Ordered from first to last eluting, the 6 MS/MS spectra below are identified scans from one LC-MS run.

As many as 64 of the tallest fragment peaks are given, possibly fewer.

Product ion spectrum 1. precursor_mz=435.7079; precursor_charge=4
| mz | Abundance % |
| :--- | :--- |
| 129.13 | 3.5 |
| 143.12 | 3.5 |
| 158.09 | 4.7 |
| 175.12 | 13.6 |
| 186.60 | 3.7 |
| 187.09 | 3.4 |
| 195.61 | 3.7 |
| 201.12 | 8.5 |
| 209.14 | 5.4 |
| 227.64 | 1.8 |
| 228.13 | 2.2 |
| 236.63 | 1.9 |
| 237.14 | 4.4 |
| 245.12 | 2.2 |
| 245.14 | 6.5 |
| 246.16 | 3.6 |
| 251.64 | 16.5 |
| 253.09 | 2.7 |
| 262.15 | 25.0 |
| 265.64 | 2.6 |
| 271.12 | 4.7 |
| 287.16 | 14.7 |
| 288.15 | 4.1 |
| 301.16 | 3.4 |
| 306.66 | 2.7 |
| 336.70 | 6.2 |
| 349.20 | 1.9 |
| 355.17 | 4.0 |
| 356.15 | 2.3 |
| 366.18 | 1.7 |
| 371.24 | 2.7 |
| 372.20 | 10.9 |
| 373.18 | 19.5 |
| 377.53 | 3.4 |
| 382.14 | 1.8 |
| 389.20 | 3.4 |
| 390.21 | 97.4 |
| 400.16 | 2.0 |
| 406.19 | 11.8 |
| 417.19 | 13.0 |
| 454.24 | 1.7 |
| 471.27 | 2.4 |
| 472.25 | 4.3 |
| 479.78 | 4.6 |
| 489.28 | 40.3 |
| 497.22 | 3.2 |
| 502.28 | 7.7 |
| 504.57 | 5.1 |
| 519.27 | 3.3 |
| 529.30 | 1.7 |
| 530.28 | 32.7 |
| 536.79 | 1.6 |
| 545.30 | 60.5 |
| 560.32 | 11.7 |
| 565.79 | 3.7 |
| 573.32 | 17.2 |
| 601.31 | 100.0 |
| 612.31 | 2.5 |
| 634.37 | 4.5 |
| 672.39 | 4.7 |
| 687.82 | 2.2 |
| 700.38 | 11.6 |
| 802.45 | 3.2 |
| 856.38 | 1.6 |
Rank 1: DIHDEPRKDDIC(cam)AR
How sure: fairly confident
Close rivals: none
Modified residues: carbamidomethylation on C12
Theoretical neutral mass: 1738.8057 Da
Fragment annotation:
ion	m/z
y1	175.12
y2	246.16
y3	406.19
y4	519.27
y9++	565.79
y9+++	377.53
y11++	687.82
y12+++	504.57
b3	366.18
y1-NH3	158.09
a2	201.12

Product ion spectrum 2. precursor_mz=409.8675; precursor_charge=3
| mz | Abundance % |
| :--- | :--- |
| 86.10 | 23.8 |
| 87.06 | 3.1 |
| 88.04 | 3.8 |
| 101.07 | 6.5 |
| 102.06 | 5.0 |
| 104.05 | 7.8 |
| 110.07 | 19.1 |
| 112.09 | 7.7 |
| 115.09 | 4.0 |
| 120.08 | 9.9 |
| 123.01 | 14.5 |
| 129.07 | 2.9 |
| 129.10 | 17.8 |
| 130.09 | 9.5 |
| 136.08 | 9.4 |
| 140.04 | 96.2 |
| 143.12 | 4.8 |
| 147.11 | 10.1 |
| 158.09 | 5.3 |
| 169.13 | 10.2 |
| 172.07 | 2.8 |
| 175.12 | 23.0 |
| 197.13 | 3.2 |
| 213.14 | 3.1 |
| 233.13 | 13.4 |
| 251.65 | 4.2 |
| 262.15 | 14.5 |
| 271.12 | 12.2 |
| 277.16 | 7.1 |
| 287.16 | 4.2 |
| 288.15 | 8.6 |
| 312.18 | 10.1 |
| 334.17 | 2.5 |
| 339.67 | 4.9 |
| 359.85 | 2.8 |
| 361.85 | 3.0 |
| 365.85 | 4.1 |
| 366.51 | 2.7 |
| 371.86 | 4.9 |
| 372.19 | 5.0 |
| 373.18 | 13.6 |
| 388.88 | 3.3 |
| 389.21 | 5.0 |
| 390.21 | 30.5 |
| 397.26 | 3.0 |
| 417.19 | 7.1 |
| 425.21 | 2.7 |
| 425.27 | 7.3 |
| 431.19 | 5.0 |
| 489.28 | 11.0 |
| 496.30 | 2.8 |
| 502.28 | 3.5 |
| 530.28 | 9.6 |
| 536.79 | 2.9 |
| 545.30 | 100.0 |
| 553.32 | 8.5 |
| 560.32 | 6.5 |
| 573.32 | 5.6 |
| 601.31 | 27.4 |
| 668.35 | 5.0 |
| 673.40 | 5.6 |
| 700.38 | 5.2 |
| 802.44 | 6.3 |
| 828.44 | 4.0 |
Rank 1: M(ox)LGGGGADGAIHR
How sure: confident
Close rivals: none
Modified residues: oxidation on M1
Theoretical neutral mass: 1226.5826 Da
Fragment annotation:
ion	m/z
y1	175.12
y2	312.18
y3	425.27
y3++	213.14
y4	496.30
y5	553.32
y5++	277.16
y6	668.35
y1-NH3	158.09
b2-CH4SO	197.13
b6-CH4SO	425.21
a2	233.13
L/I immonium	86.10
D immonium	88.04
M immonium	104.05
H immonium	110.07
R-NH3 immonium	112.09

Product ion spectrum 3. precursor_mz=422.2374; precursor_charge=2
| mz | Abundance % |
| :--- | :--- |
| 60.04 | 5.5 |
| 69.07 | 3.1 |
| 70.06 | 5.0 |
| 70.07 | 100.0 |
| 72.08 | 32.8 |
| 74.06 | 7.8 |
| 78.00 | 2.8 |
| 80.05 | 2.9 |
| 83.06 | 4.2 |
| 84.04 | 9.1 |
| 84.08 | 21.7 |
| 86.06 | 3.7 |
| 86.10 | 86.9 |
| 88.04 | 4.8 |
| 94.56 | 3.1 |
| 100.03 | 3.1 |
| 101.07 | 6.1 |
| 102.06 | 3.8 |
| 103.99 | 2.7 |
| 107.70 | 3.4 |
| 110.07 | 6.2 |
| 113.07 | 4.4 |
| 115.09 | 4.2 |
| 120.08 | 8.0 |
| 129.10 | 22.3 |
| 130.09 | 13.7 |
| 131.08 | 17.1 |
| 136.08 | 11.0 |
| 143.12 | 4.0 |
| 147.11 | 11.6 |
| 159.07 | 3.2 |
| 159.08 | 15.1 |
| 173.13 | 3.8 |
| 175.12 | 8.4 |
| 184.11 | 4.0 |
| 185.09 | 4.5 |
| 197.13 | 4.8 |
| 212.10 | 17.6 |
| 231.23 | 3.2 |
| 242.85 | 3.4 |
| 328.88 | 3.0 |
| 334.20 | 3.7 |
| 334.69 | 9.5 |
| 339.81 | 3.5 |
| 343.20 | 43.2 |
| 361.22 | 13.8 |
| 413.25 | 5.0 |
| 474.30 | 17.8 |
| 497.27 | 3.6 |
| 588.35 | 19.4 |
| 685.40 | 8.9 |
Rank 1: ASPNLSVR
How sure: confident
Close rivals: none
Modified residues: none
Theoretical neutral mass: 842.4610 Da
Fragment annotation:
ion	m/z
y1	175.12
y3	361.22
y4	474.30
y5	588.35
y6	685.40
y6++	343.20
b2	159.08
y6-NH3++	334.69
a2	131.08
internal-PN-CO	184.11
internal-SP	185.09
internal-PN	212.10
S immonium	60.04
P immonium	70.07
V immonium	72.08
L/I immonium	86.10

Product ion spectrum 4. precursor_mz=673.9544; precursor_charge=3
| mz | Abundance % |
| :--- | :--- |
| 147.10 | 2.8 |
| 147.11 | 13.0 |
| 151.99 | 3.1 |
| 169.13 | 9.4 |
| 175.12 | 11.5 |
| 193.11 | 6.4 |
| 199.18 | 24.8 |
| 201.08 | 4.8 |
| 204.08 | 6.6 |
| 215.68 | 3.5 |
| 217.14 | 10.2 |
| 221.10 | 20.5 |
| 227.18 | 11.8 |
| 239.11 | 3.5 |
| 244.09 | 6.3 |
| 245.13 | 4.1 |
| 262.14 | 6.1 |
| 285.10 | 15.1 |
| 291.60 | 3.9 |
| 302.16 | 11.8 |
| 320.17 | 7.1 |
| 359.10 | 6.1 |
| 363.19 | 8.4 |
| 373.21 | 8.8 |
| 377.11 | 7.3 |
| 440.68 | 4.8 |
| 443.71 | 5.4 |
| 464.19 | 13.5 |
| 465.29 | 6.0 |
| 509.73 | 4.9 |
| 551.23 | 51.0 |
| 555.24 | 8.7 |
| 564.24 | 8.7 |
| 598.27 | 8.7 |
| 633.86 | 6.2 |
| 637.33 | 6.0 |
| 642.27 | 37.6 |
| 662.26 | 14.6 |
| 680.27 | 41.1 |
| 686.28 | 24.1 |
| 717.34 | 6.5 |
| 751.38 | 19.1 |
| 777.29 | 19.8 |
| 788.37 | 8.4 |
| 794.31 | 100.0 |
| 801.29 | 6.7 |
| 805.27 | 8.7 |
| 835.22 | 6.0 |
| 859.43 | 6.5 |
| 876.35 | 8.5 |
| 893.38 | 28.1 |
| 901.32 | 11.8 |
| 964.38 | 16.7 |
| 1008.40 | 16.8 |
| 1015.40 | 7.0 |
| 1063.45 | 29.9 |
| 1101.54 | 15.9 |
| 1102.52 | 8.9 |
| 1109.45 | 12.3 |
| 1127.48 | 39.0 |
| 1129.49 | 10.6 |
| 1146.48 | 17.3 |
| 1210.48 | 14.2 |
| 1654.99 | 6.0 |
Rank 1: ILTHDGNC(cam)TDVNESC(cam)ER
How sure: confident
Close rivals: none
Modified residues: carbamidomethylation on C8 and carbamidomethylation on C15
Theoretical neutral mass: 2018.8422 Da
Fragment annotation:
ion	m/z
y1	175.12
y3	464.19
y4	551.23
y5	680.27
y6	794.31
y7	893.38
y8	1008.40
y9	1109.45
y9++	555.24
b2	227.18
b4	465.29
b6	637.33
b7	751.38
b10	1127.48
b10++	564.24
y5-H2O	662.26
y6-NH3	777.29
y7-NH3	876.35
a2	199.18
internal-TH-H2O	221.10
internal-TH	239.11
internal-NE	244.09
internal-C(cam)TD-H2O	359.10
internal-C(cam)TD	377.11

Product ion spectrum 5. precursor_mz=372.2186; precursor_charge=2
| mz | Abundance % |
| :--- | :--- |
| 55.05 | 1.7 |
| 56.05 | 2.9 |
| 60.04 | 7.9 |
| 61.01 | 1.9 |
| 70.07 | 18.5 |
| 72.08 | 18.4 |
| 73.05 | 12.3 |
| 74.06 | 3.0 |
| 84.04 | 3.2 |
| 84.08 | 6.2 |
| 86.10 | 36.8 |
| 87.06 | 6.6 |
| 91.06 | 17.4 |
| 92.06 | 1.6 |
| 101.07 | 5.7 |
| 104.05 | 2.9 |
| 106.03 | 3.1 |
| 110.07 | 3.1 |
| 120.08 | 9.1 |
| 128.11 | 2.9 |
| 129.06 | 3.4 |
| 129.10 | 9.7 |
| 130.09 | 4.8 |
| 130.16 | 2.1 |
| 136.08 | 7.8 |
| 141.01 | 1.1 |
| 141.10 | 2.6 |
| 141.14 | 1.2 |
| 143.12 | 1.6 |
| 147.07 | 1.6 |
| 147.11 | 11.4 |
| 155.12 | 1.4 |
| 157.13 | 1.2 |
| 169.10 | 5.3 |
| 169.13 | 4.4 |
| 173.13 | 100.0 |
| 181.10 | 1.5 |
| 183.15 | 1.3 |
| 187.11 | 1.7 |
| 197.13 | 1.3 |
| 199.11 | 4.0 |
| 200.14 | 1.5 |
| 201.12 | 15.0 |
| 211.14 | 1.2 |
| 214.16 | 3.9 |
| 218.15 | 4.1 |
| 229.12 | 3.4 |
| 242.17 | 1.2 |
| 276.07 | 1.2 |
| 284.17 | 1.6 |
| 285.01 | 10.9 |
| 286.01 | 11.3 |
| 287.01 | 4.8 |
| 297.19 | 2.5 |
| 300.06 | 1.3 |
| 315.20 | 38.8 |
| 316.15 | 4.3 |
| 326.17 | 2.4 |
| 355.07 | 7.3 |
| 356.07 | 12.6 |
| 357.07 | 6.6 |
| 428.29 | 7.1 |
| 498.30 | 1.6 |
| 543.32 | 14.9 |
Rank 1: SLDLPAK
How sure: confident
Close rivals: none
Modified residues: none
Theoretical neutral mass: 742.4225 Da
Fragment annotation:
ion	m/z
y1	147.11
y2	218.15
y3	315.20
y4	428.29
y5	543.32
b2	201.12
b3	316.15
y1-H2O	129.10
y1-NH3	130.09
y2-H2O	200.14
y3-H2O	297.19
a1	60.04
a2	173.13
internal-PA-CO	141.10
internal-PA	169.10
internal-LP-CO	183.15
internal-LP	211.14
internal-LD	229.12
internal-DLP	326.17
P immonium	70.07
K-NH3 immonium	84.08
L/I immonium	86.10

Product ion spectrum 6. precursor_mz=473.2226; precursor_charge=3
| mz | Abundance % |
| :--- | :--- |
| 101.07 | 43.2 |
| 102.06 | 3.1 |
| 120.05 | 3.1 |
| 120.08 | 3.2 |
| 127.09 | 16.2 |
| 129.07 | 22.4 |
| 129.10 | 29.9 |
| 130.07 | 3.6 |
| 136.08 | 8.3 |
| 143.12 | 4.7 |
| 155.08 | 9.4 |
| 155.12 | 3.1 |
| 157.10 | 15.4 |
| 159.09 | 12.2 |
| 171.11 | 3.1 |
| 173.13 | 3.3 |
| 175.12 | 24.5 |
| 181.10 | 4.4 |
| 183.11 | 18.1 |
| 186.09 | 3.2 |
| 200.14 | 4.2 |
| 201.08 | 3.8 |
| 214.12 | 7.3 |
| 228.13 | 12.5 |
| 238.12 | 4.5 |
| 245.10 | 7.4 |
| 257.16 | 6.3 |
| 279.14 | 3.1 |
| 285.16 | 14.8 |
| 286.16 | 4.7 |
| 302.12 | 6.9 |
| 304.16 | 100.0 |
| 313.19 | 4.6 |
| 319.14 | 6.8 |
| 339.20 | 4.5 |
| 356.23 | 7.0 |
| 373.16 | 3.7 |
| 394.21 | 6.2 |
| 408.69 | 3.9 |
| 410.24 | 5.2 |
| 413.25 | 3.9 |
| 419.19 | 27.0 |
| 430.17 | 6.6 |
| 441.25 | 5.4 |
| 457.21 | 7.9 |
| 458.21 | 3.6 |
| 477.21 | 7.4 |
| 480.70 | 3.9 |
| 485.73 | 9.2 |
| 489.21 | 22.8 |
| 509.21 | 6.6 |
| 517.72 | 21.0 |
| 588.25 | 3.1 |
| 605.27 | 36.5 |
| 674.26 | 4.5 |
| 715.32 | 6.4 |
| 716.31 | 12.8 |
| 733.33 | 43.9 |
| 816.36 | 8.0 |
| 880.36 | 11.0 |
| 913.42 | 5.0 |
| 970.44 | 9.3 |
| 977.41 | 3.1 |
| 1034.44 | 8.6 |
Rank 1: GAVGVGPM(ox)QWDER
How sure: confident
Close rivals: none
Modified residues: oxidation on M8
Theoretical neutral mass: 1416.6456 Da
Fragment annotation:
ion	m/z
y1	175.12
y2	304.16
y3	419.19
y4	605.27
y5	733.33
y6	880.36
y7	977.41
y7++	489.21
y8	1034.44
y8++	517.72
b2	129.07
b3	228.13
b4	285.16
b6	441.25
y2-H2O	286.16
y5-H2O	715.32
y5-NH3	716.31
y6-CH4SO	816.36
y7-CH4SO	913.42
y7-CH4SO++	457.21
y7-NH3++	480.70
y8-CH4SO	970.44
y8-CH4SO++	485.73
y8-NH3++	509.21
a2	101.07
a3	200.14
a4	257.16
a6	413.25
internal-GP-CO	127.09
internal-VG-CO	129.10
internal-AV-CO	143.12
internal-GP	155.08
internal-VG	157.10
internal-AV	171.11
internal-GVG	214.12
internal-PM(ox)	245.10
internal-WD	302.12
internal-VGVG	313.19
internal-PM(ox)Q	373.16
internal-QWD	430.17
internal-PM(ox)QWD	674.26
E immonium	102.06
W immonium	159.09

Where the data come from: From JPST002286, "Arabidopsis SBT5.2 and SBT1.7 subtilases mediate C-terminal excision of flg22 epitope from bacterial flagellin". The study sought Arabidopsis apoplastic proteases that cleave bacterial flagellin at the C-terminus of the flg22 epitope. Proteins secreted into submerged culture medium were separated by native two-dimensional electrophoresis, active gel pieces were found with a fluorescence-quenching substrate and identified by in-gel digestion proteomics. Flagellin digests made with medium from wild-type and subtilase mutant plants were compared, and the leaf apoplast proteome was compared with the submerged culture medium proteome. Conditions of this sample: organism: Arabidopsis thaliana; strain: Columbia; material: submerged culture medium; genotype: wild type; medium: B5 liquid medium with 1% sucrose; extract: Lys-C/trypsin digest. The enzyme used for digestion was trypsin. The fragmentation method was HCD, and the measurements were made on Q Exactive.